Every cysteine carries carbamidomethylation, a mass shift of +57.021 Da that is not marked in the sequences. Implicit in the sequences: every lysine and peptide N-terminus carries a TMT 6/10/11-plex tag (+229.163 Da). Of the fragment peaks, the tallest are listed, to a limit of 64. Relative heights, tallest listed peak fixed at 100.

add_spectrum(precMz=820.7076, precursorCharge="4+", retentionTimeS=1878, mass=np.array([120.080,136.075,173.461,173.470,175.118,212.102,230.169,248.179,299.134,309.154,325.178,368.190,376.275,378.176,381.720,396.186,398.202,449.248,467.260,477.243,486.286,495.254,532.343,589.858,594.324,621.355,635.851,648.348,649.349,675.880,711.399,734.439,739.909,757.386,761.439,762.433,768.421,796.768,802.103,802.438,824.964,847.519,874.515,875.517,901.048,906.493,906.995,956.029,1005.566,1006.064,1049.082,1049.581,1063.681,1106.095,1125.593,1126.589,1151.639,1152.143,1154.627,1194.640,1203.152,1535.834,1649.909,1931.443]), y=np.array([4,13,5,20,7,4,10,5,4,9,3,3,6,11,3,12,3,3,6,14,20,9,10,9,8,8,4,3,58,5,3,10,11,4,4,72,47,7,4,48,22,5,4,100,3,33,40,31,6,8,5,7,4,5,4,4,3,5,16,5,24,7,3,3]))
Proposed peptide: GAQYILPPNSVVYIGGAGDDKYAAILR
P(correct): 99%
Modifications: only the fixed ones | Calculated mass: 3278.8069 Da | Matched intensity: 84% | Bond coverage: 18 of 26 | Protein: Adenosine kinase (CTHT_0023100, G0S4P9) | Species: Chaetomium thermophilum | Measured neutral mass: 3278.801 Da | Stretches of unproven order: G1-Q3, G18-D19, K21-L26
Peak assignments: 875.517 -> b6+ | 762.433 -> b5+ | 649.349 -> b4+ | 802.438 -> y21+++ | 768.421 -> y13++ | 906.995 -> y15++ iso1 | 906.493 -> y15++ | 956.029 -> y16++ | 1203.152 -> y21++ | 824.964 -> y14++ | 486.286 -> b3+ | 1154.627 -> y20++ | 136.075 -> immonium Y | 396.186 -> int(PPNS) | 739.909 -> y12++ | 532.343 -> y7++ | 230.169 -> whole tag | 734.439 -> a5+ | 495.254 -> int(PPNSV) | 309.154 -> int(PPN) | 589.858 -> y8++ | 1006.064 -> y17++ iso1 | 621.355 -> a4+ | 594.324 -> int(PPNSVV) | 1535.834 -> y13+ | 1049.581 -> y18++ iso1 | 175.118 -> y1+ | 1005.566 -> y17++ | 675.880 -> y10++ | 847.519 -> a6+ | 1049.082 -> y18++ | 1194.640 -> y21-NH3++ | 1106.095 -> y19++ | 299.134 -> int(PNS) | 212.102 -> int(PN) | 1063.681 -> y7+ | 711.399 -> y11++ | 398.202 -> int(PNSV)

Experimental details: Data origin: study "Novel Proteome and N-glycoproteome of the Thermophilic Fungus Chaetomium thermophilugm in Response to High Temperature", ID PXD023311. The sample was taken from Thermochaetoides thermophila. Recorded for this sample: strain: CGMCC 3.17990; material: mycelium; medium: CCM medium; time: 3 days growth; temperature: 30, 50 and 55 °C mixed in one TMT set; fraction: 3. Enzyme used for proteolysis: trypsin. Tandem mass spectra were obtained on Q Exactive Plus by means of HCD fragmentation.